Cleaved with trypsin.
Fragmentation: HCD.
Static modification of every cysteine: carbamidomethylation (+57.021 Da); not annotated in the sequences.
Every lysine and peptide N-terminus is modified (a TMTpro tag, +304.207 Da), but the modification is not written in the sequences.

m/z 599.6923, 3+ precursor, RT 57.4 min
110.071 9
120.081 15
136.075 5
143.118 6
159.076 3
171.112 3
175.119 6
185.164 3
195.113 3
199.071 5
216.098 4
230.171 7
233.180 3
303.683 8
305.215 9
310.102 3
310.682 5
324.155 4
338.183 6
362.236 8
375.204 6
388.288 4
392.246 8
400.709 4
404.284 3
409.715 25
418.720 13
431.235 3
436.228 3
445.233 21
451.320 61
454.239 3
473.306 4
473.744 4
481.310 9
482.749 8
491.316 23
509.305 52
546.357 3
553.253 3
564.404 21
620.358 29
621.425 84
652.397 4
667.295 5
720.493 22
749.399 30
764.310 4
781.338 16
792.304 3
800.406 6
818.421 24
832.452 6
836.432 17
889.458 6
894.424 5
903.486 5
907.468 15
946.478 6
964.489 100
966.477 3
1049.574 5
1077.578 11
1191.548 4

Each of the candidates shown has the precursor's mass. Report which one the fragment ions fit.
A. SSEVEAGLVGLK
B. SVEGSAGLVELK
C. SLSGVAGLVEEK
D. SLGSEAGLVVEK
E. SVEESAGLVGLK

E, sequence SVEESAGLVGLK.

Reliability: firm
Fragment assignments: 143.118 = int(GL-CO), 159.076 = int(SA), 171.112 = int(GL), 216.098 = int(SAG), 305.215 = cleaved tag, 392.246 = b1, 451.320 = y1, 473.306 = b2-H2O, 491.316 = b2, 564.404 = y2, 620.358 = b3, 621.425 = y3, 720.493 = y4, 749.399 = b4, 818.421 = b5-H2O, 836.432 = b5, 889.458 = b6-H2O, 907.468 = b6, 946.478 = b7-H2O, 964.489 = b7, 1049.574 = a8, 1077.578 = b8
Likely also present: GFPPEAINNFCAR (3+, m/z 599.64): 175.119 = y1, 509.305 = b2, 553.253 = y4, 667.295 = y5, 781.338 = y6, 832.452 = b5, 894.424 = y7, 903.486 = b6